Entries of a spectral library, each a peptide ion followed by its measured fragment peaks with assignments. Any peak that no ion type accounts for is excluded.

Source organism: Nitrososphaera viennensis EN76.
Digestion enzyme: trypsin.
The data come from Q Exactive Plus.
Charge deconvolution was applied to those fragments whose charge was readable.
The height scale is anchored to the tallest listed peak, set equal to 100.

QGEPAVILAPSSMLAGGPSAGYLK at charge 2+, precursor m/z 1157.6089
<peaks>
1435.725 100 [y15]
1506.763 40 [y16]
1619.846 32 [y17]
1732.931 30 [y18]
268.165 19 [internal PAV]
849.445 16 [y9]
466.193 16 [b5-17]
381.249 14 [internal PAVI]
565.262 14 [b6-17]
582.289 13 [b6]
920.488 13 [y10]
315.130 11 [b3]
695.372 9 [b7]
395.155 8 [b4-17]
792.425 7 [y8]
169.097 7 [internal PA]
494.333 6 [internal PAVIL]
678.346 6 [b7-17]
879.493 5 [b9]
565.371 5 [internal PAVILA]
735.405 4 [y7]
1033.565 4 [y11]
186.087 4 [b2]
1832.008 4 [y19]
483.218 4 [b5]
564.277 3 [b6-18]
480.283 3 [y4]
808.456 3 [b8]
554.295 2 [a6]
169.060 1 [b2-17]
1149.094 1 [precursor-17^2+]
355.162 1 [internal GEPA]
298.103 1 [b3-17]
297.120 1 [b3-18]
465.209 1 [b5-18]
</peaks>
Reliability: 0.99

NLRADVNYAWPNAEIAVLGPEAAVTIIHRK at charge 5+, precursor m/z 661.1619
<peaks>
1291.748 100 [y12]
1017.512 62 [b9]
783.410 58 [b7]
1203.592 57 [b10]
1404.832 42 [y13]
1234.724 35 [y11]
412.182 35 [internal PNAE]
767.490 31 [y6]
946.471 30 [b8]
1574.934 23 [y15]
866.560 22 [y7]
525.265 20 [internal PNAEI]
283.140 14 [internal PNA]
553.358 13 [y4]
596.302 13 [internal PNAEIA]
937.596 13 [y8]
1503.905 12 [y14]
570.298 10 [b5]
1008.627 9 [y9]
440.273 9 [y3]
669.375 8 [b6]
918.481 8 [a8]
1688.017 8 [y16]
284.124 6 [internal GPE]
227.103 6 [internal PE]
989.515 5 [a9]
1000.486 5 [b9-17]
303.214 5 [y2]
392.209 4 [b7^2+]
666.440 4 [y5]
298.140 4 [internal PEA]
397.205 3 [internal LGPE]
355.161 3 [internal GPEA]
743.372 3 [b13^2+]
468.244 2 [internal PEAAV]
315.130 2 [internal NAE]
258.122 2 [internal AW]
944.552 2 [y18^2+]
433.783 2 [y7^2+]
284.196 2 [internal IAV]
</peaks>
Reliability: 0.99

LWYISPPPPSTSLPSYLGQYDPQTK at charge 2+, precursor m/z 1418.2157
<peaks>
2173.085 100 [y20]
473.272 48 [y4]
300.170 23 [b2]
1396.667 18 [y12]
463.235 16 [b3]
2076.028 16 [y19]
1978.963 12 [y18]
1881.905 7 [y17]
364.186 6 [internal YIS]
936.449 5 [y8]
663.347 3 [b5]
195.112 3 [internal PP]
272.175 3 [a2]
346.175 2 [internal YIS-18]
248.161 2 [y2]
550.264 2 [internal WYIS]
350.151 2 [internal WY]
588.299 1 [y5]
751.360 1 [y6]
760.393 1 [b6]
461.242 1 [internal YISP]
</peaks>
Reliability: 0.90
Close rivals: LWYSIPPPPSTSLPSYLGQYDPQTK, 0.05